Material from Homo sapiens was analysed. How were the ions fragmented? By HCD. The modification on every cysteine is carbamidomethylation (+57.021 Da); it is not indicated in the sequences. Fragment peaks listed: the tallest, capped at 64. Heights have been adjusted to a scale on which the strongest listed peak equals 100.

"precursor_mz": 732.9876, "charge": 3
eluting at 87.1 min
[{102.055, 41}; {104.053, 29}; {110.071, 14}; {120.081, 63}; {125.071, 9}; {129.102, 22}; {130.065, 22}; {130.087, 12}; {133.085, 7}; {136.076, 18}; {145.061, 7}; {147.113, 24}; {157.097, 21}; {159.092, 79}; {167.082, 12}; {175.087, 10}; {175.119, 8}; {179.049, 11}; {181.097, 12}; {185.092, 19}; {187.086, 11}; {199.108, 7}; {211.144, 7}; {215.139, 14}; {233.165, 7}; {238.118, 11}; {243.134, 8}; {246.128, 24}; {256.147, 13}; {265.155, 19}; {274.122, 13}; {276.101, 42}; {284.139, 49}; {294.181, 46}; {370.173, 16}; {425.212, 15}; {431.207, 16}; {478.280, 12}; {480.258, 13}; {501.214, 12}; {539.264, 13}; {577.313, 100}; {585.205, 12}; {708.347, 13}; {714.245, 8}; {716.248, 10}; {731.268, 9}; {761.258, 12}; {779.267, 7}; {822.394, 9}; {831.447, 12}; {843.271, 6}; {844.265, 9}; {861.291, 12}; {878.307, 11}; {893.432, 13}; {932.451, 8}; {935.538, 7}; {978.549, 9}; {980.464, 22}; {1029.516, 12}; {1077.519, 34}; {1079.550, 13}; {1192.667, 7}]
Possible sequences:
#1 SGWNGDNM[+15.9949]LEPSANMPWFK [0.99]
Formula: C97H137N25O30S2; Theoretical neutral mass: 2195.9405 Da; Cleavages seen: 12 of 18; Observed mass: 2195.941 Da; Stretches of unproven order: S1-G2, W3-N7, L9-E10
Fragment matches: y4 at 577.313, imm. W at 159.092, imm. F at 120.081, internal PW at 284.139, y2 at 294.181, imm. E at 102.055, y9 at 1077.519, imm. M at 104.053, y1 at 147.113, y8 at 980.464, y1-H2O at 129.102, internal PS-CO at 157.097, internal PS at 185.092, internal PWF at 431.207, internal PSAN at 370.173, internal LE-CO at 215.139, y5 at 708.347, y7 at 893.432, y3 at 480.258, y9++ at 539.264, internal PSANM at 501.214, y1-NH3 at 130.087, internal PS-H2O at 167.082, b8-NH3 at 861.291, b8 at 878.307, b7 at 731.268, y6 at 822.394, b7-NH3 at 714.245, internal LE at 243.134, b2 at 145.061